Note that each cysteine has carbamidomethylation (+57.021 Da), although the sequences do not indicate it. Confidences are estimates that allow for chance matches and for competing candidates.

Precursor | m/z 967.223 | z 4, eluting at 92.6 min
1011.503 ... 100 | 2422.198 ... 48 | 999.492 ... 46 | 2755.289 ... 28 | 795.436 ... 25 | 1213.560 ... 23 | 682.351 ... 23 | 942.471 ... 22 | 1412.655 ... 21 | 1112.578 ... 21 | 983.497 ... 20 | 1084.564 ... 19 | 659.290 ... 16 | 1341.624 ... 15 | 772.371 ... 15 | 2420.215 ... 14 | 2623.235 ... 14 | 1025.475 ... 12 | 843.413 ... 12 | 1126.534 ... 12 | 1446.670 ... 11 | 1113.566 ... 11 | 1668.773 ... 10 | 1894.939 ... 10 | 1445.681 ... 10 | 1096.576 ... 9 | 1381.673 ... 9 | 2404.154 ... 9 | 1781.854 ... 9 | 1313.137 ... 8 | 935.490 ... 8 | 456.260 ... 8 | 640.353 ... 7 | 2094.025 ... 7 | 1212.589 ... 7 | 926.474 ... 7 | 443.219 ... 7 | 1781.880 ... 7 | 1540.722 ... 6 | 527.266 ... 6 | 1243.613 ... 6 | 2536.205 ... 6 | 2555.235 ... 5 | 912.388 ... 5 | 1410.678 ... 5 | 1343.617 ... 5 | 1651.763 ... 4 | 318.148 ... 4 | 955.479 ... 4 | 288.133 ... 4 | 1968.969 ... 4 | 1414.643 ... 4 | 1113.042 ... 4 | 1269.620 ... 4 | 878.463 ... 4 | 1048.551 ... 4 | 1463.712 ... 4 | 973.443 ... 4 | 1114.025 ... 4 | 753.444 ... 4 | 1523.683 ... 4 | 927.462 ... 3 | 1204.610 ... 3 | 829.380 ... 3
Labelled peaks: 443.219 y3 +HMR; 659.290 y5 +SE; 772.371 y6 +L; 843.413 y7 +A; 1011.503 y9 +PA; 1126.534 y10 +D; 1213.560 y11 +S; 1341.624 y12 +Q; 1412.655 y13 +A; 1540.722 y14 +Q; 1668.773 y15 +Q; 1781.854 y16 +L; 1894.939 y17 +I; 983.497 y18²⁺ +A; 2094.025 y19 +Q; 1113.042 y20²⁺ +M; 2536.205 y23 +DPV; 2623.235 y24 +S; 456.260 b4; 682.351 b6 +PE; 795.436 b7 +I; 942.471 b8 +M[+15.9949]; 999.492 b9 +G; 1112.578 b10 +I; 1243.613 b11 +M; 1445.681 b13 +SD; 1523.683 y14-NH3; 1651.763 y15-NH3; 2404.154 y22-NH3; 935.490 b9-CH4SO; 1381.673 b13-CH4SO; 318.148 internal IM[+15.9949]G; 527.266 internal PVMQA
First choice: LARDPEIM[+15.9949]GIMSDPVMQAILQQAQSDPAALSEHMR
Certainty: highly likely, 90%
Runners-up: LARDPEIMGIM[+15.9949]SDPVMQAILQQAQSDPAALSEHMR (less likely, 10%)
The fragments leave the site open.
PTMs: oxidation on M8; Molecular formula: C162H269N47O54S4; Calculated mass: 3864.8631 Da; Intensity explained: 66%; Backbone bonds with an ion: 25 of 34; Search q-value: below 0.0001; Species: Sordaria macrospora; Observed mass: 3864.863 Da; Stretches of unproven order: L1-D4, P5-E6, P14-V15, P27-A28, S31-E32, H33-R35

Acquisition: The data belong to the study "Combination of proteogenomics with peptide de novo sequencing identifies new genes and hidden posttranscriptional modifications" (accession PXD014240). Species of origin: Sordaria macrospora. Recorded for this sample: strain: R19027 (wild type); genotype: wild type; genome: PRJNA391581; material: mycelium; time: 7 days; medium: BMM liquid medium; method: trypsin digestion, pH 8. The protease used was trypsin.